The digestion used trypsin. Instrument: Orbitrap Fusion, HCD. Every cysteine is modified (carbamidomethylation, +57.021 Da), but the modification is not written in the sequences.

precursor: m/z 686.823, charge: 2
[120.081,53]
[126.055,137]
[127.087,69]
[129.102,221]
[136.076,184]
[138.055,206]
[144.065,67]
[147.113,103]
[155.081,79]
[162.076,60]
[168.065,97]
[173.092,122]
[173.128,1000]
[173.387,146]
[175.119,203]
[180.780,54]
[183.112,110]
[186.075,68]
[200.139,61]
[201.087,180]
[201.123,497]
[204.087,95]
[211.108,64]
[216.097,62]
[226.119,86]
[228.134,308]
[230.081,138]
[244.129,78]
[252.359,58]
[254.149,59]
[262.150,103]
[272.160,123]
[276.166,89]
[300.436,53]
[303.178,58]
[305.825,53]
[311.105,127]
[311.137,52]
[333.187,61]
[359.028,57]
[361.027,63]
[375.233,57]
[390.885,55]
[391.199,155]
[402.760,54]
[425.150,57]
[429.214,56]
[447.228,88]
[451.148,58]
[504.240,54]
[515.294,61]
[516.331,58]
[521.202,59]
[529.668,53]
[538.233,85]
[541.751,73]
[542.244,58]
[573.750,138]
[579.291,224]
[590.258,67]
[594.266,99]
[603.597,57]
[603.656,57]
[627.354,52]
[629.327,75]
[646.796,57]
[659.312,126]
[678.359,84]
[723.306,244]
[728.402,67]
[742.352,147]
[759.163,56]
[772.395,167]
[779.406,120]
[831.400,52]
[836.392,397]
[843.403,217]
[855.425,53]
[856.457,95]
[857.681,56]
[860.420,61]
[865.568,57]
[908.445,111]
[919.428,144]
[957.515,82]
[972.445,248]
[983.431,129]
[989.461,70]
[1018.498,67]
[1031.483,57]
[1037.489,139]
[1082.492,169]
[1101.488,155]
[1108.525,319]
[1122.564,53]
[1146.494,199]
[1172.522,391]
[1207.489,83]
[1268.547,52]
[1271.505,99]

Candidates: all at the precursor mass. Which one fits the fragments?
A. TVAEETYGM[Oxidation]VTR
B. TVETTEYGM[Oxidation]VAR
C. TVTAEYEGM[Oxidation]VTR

A
Matched b and y ions per candidate: 11 for A, 3 for B and 6 for C.

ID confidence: near certain, 99%
Explained peaks: 136.076: imm Y, 173.128: a2+, 175.119: y1+, 183.112: b2-H2O+, 201.123: b2+, 254.149: b3-H2O+, 272.160: b3+, 276.166: y2+, 375.233: y3+, 515.294: y5-CH4SO+, 542.244: y9-H2O++, 579.291: y5+, 678.359: y6-CH4SO+, 742.352: y6+, 779.406: y7-CH4SO+, 843.403: y7+, 908.445: y8-CH4SO+, 972.445: y8+, 1037.489: y9-CH4SO+, 1101.488: y9+, 1108.525: y10-CH4SO+, 1172.522: y10+